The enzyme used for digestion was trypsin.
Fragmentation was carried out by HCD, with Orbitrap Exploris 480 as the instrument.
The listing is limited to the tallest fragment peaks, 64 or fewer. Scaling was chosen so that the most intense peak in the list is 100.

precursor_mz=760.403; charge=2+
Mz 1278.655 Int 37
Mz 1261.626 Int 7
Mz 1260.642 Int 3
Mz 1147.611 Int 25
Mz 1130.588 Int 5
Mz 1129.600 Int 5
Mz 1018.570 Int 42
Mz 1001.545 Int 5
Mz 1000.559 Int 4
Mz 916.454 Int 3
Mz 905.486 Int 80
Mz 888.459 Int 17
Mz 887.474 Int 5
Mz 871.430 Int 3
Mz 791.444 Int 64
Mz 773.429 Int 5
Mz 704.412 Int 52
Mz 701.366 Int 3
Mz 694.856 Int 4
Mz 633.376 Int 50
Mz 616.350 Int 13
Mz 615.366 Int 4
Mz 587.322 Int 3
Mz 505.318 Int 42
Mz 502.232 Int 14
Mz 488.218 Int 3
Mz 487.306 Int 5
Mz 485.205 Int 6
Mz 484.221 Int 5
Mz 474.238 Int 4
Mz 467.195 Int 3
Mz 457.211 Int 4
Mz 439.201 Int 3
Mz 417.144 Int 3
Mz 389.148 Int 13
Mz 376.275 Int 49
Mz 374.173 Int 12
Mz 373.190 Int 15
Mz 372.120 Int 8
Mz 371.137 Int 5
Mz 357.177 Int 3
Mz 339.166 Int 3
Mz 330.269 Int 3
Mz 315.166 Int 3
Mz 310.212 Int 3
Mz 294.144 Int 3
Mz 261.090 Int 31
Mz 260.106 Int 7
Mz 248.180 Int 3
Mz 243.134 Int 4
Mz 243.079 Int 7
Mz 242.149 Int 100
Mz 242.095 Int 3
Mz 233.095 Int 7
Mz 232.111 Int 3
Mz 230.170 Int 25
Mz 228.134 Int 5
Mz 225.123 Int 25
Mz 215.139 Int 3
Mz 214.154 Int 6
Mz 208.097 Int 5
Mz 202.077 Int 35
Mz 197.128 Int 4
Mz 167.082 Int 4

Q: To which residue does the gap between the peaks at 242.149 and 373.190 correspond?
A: gap=131.041; residue=methionine (M); residue mass=131.040

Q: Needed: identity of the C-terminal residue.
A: That is lysine (K).

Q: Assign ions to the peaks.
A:
  242.149 b2
  905.486 y6
  791.444 y5
  704.412 y4
  633.376 y3
  376.275 y1
  1018.570 y7
  505.318 y2
  1278.655 y9
  261.090 internal ME
  230.170 whole tag
  225.123 b2-NH3
  1147.611 y8
  888.459 y6-NH3
  373.190 b3
  502.232 b4
  616.350 y3-NH3
  389.148 internal QME
  374.173 internal MEL
  233.095 internal ME-CO
  260.106 internal QM
  1261.626 y9-NH3
  243.079 internal ME-H2O
  485.205 b4-NH3
  214.154 a2
  1130.588 y8-NH3
  887.474 y6-H2O
  484.221 b4-H2O
  1001.545 y7-NH3
  773.429 y5-H2O
  1129.600 y8-H2O
  487.306 y2-H2O
  371.137 internal QME-H2O
  228.134 internal LN
  694.856 y10-H2O++
  243.134 internal EL
  615.366 y3-H2O
  474.238 a4
  1000.559 y7-H2O
  315.166 internal LNS
  357.177 internal ELN
  1260.642 y9-H2O
  232.111 internal QM-CO
  488.218 internal MELN
  215.139 internal EL-CO
  339.166 internal ELN-H2O

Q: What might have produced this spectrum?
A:
* LQMELNSAQEK(tmt) (confidence 0.99)

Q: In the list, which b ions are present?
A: b2, b3 and b4.

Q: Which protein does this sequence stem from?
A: ATP-dependent Clp protease ATP-binding subunit (EU348_18980, A0A411DS13, Chryseobacterium indologenes), residues 471 to 481.

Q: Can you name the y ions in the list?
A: y1, y2, y3, y4, y5, y6, y7, y8 and y9.

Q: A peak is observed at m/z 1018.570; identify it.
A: That's y7 at m/z 1018.570, in other words the last 7 residues (LNSAQEK), charge 1+.